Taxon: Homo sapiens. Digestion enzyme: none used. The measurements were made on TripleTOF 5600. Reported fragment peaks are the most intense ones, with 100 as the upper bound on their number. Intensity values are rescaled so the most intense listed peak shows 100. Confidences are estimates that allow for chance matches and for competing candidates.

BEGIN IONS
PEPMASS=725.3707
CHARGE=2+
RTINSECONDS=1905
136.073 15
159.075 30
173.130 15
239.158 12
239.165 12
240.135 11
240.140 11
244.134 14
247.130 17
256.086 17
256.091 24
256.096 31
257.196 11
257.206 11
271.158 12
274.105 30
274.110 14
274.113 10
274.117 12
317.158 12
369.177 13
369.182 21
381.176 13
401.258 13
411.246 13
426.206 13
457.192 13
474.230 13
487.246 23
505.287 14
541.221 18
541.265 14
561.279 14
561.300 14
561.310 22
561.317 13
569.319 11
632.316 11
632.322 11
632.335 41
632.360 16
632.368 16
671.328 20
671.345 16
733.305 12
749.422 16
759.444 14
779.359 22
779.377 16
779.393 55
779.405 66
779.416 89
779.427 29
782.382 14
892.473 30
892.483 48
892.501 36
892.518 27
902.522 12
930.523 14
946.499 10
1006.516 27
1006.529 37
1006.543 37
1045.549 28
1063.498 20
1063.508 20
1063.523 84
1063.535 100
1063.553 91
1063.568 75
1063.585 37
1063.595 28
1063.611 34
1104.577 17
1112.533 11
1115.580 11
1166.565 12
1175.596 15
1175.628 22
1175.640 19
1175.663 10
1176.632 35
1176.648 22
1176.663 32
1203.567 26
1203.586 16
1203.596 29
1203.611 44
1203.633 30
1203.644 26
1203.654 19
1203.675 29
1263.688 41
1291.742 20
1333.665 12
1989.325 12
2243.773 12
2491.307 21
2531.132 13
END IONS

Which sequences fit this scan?
DASLGNLFARSALD
Chance of being right: 0.99

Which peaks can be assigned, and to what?
a2 159.075, y2 247.130, b3-H2O 256.091, b3 274.105, b4-H2O 369.177, b5-H2O 426.206, b6-NH3 541.221, y5 561.300, y6 632.335, b7 671.328, y7 779.405, y8 892.483, y9 1006.529, b10 1045.549, y10 1063.553, a12 1175.628, y11 1176.632, b12 1203.611, y12 1263.688

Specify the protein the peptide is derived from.
Protein FAM3C (FAM3C, Q92520), residues 32 to 45.

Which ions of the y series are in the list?
y2, y5, y6, y7, y8, y9, y10, y11 and y12.

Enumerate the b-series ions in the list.
b3, b7, b10 and b12.